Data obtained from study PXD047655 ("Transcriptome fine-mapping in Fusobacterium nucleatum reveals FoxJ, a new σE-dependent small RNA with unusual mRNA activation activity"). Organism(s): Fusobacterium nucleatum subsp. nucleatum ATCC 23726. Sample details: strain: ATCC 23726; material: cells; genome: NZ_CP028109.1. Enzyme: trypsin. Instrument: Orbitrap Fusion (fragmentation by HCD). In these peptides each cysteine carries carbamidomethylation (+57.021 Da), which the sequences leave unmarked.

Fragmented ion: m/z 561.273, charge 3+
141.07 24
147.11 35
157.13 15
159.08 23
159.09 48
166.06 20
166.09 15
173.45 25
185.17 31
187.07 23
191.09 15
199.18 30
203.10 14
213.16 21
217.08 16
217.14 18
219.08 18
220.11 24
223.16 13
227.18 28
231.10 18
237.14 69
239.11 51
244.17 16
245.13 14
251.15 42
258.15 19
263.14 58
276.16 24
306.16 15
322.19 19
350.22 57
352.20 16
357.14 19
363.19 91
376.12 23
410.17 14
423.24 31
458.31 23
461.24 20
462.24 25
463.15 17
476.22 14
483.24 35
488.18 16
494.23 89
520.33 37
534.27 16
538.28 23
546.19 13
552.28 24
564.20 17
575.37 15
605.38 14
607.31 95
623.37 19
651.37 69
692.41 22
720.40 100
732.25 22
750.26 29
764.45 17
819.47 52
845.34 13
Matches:
1) ADTSMEDIVILMSEK (prob. 99%)
Explained intensity: 37%
Backbone bonds with an ion: 9 of 14
Species: Fusobacterium nucleatum
Neutral mass: 1680.797 Da
Order taken from the database: A1-D2, T3-D7
Assigned peaks: y1 147.11; a2 159.08; b2 187.07; y2-H2O 258.15; y2 276.16; b4-H2O 357.14; y3 363.19; internal MED 376.12; internal SMED 463.15; y4-H2O 476.22; b5-H2O 488.18; y4 494.23; y5 607.31; y6 720.40; b7-H2O 732.25; b7 750.26; y7 819.47; b8-H2O 845.34